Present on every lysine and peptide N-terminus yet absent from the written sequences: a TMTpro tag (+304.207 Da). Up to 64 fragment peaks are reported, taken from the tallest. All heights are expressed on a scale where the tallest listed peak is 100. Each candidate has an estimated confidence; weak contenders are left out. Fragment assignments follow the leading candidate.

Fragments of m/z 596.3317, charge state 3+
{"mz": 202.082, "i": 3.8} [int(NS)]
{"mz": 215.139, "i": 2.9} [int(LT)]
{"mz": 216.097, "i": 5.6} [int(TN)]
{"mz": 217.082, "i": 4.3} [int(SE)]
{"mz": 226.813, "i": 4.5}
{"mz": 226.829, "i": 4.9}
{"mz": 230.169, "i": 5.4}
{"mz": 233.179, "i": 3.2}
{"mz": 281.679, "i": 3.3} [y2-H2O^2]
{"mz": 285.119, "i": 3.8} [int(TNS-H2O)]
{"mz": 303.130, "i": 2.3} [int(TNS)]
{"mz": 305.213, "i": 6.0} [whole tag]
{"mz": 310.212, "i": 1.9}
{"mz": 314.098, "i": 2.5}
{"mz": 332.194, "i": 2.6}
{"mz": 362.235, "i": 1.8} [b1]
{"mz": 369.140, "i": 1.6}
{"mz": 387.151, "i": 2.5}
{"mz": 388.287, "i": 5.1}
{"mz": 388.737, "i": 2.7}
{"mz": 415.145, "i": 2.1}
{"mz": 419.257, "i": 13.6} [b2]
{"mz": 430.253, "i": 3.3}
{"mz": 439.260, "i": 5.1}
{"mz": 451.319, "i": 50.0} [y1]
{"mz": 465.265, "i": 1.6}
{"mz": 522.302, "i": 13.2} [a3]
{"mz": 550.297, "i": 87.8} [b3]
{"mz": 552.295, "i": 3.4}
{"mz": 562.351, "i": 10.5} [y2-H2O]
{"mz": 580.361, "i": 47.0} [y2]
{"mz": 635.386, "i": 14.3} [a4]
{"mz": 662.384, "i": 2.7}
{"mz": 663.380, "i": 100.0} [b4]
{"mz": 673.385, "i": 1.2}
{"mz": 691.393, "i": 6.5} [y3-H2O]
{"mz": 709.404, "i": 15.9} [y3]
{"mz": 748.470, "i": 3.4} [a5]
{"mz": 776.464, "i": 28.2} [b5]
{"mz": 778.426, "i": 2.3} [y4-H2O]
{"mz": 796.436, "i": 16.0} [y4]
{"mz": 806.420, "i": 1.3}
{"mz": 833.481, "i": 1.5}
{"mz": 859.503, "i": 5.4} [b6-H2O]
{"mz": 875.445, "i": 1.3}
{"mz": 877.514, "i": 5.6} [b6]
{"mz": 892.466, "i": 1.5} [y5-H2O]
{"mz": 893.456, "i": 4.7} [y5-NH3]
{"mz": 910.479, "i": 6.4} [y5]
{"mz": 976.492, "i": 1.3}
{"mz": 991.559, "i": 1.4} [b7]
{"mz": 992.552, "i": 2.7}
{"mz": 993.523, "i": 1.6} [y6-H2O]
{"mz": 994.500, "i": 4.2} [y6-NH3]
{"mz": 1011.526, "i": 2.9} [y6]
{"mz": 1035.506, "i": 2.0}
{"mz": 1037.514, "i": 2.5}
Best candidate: GGMILTNSEEK (99%)
Mods: only the fixed ones
Explained intensity: 87%
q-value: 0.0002
Protein match: Serine hydroxymethyltransferase (glyA, Q6MLK1)
Measured neutral mass: 1785.973 Da

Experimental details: Species of origin: Bdellovibrio bacteriovorus HD100. Recorded for this sample: strain: HD100 and K-12 MG1655; material: cell pellet; genotype: wild type; medium: Ca/HEPES buffer. Digestion protease: trypsin. Data acquired on Orbitrap Fusion Lumos.